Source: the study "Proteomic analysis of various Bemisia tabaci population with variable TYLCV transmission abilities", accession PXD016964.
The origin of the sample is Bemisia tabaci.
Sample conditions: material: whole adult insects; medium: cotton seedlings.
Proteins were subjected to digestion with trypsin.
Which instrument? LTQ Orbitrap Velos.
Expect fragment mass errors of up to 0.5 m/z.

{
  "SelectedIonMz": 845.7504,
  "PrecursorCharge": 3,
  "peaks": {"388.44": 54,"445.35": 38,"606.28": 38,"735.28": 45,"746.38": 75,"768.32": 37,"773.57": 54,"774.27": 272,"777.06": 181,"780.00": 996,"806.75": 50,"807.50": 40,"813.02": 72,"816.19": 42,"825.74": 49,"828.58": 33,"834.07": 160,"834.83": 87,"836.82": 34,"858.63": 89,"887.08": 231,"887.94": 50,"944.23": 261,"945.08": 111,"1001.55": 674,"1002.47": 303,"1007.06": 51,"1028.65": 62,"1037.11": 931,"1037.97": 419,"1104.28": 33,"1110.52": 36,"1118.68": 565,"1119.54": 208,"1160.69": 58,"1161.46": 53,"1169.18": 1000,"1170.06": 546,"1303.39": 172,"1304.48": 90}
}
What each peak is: 445.35: b4-H2O+ | 606.28: y6+ | 777.06: y15++ | 780.00: y22+++ | 813.02: y23+++ | 836.82: b16++ | 858.63: y16++ | 887.08: y17++ | 944.23: y18++ | 1001.55: y19++ | 1037.11: y20++ | 1118.68: y21++ | 1169.18: y22++
Proposed sequence: VVTYADNGYGFEAVVSKEPAYGAK [0.90]
Elemental formula: C116H171N27O37
Calculated monoisotopic mass: 2534.2329 Da
Error: -1.4 ppm
Intensity explained: 62%
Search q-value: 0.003
Observed mass: 2534.229 Da
Order not shown by the fragments: G10-S16, K17-E18, P19-K24